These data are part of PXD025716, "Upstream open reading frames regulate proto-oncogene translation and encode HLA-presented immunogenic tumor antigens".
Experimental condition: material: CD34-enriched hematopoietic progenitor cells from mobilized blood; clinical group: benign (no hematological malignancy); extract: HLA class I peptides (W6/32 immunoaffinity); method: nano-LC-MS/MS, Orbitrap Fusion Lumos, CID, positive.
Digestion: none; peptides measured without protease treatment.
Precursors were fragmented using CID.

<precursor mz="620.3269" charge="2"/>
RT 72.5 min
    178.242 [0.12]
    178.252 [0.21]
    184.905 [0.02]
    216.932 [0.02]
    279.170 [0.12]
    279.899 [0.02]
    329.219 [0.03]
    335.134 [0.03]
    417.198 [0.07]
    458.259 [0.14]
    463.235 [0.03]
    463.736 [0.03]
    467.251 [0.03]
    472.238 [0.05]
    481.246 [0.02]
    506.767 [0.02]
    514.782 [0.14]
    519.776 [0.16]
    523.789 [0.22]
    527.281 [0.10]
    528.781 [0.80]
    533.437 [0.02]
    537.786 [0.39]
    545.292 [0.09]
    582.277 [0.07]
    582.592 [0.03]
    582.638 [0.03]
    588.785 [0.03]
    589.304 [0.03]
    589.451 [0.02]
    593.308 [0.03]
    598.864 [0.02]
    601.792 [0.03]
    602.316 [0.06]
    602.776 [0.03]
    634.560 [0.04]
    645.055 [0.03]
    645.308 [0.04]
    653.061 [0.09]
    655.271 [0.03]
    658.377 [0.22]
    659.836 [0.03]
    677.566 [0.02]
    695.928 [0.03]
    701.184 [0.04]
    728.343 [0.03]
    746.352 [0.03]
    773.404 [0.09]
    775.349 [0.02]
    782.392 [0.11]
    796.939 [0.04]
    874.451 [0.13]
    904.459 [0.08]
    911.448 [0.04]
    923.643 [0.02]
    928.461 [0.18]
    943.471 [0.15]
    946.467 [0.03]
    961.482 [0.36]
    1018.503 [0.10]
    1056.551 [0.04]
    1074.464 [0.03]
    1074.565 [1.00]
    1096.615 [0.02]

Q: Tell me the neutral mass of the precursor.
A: Mass (neutral) 1238.639 Da, computed as (m/z − 1.00728) × 2.

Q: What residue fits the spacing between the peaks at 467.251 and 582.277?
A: The gap comes to 115.026. The residue that fits is aspartate (D), residue mass 115.027.

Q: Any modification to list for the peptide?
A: None.

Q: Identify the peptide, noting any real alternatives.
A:
#1 KSLESLDTSLF, 0.99

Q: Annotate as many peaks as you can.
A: 279.170: y2; 329.219: b3; 417.198: internal SLES; 458.259: b4; 467.251: y4; 472.238: b9-H2O^2; 481.246: b9^2; 527.281: b5-H2O; 528.781: b10-H2O^2; 537.786: b10^2; 545.292: b5; 582.277: y5; 658.377: b6; 773.404: b7; 782.392: y7; 874.451: b8; 943.471: b9-H2O; 961.482: b9; 1056.551: b10-H2O; 1074.565: b10

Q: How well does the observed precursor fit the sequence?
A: Against the calculated m/z of 620.3270, the error is -0.2 ppm.

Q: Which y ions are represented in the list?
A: y2, y4, y5 and y7.

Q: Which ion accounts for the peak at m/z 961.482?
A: At m/z 961.482 the ion is b9, which denotes the first 9 residues (KSLESLDTS), charge 1+.